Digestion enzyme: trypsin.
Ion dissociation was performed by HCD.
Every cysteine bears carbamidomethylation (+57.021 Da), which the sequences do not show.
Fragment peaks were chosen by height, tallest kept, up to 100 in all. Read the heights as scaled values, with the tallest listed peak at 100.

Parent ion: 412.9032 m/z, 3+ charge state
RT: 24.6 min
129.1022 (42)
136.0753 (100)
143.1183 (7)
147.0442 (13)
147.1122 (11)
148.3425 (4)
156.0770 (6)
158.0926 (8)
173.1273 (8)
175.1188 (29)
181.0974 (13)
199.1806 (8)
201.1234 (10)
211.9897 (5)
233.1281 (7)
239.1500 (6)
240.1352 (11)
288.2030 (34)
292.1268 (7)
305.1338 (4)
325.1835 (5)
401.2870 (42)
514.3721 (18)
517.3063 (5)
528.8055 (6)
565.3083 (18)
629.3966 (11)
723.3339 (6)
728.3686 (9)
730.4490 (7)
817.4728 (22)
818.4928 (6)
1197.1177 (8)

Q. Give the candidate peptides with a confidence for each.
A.
* YQKSTDLLIR (prob. 0.99)

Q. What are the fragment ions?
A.
ion	m/z
y1+	175.1188
y2+	288.2030
y3+	401.2870
y4+	514.3721
y5+	629.3966
y6+	730.4490
y7+	817.4728
b2+	292.1268
b6+	723.3339
y1-NH3+	158.0926
y9-NH3++	528.8055
imm(Y)	136.0753

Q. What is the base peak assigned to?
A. What appears at m/z 136.0753 is imm(Y), namely the immonium ion of tyrosine.

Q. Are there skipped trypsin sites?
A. Yes; the enzyme missed 1, after K3.

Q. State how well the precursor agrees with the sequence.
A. Error +0.3 ppm vs. calculated m/z 412.9031.